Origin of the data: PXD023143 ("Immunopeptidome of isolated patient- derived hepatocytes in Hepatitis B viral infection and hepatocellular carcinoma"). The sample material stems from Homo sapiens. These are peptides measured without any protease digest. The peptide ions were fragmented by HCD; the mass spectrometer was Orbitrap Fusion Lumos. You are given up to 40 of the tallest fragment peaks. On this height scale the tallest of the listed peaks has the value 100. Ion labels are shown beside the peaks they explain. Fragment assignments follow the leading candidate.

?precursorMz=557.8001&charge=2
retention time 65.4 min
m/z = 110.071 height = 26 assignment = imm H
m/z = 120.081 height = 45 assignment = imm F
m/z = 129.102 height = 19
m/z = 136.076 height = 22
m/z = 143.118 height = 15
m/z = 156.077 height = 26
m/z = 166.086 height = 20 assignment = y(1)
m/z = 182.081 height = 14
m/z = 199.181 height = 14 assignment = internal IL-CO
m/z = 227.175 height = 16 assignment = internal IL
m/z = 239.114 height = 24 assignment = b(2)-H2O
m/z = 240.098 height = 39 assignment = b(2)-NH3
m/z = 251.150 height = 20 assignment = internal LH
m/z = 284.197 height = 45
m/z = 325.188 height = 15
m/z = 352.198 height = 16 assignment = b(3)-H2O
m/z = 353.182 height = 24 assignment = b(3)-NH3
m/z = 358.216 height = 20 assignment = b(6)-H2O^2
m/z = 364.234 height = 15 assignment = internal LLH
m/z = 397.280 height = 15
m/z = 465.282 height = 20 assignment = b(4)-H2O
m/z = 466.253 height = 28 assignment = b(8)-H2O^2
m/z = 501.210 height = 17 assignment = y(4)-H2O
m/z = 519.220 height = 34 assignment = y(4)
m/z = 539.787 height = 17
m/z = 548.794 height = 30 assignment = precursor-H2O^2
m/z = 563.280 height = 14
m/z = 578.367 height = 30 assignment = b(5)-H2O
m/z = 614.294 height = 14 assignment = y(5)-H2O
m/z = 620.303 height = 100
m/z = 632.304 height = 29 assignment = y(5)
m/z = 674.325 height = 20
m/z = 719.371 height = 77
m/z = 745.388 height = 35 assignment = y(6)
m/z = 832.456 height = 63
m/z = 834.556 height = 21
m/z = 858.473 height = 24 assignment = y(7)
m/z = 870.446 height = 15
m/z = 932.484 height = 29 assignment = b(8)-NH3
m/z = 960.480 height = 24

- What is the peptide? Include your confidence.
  {"QQILLHTDF": "almost certain"}

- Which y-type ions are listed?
  y1, y4, y5, y6 and y7.

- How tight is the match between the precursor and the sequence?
  Error +3.4 ppm vs. calculated m/z 557.7982.

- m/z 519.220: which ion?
  The peak at m/z 519.220 belongs to y(4), i.e. the last 4 residues (HTDF), charge 1+.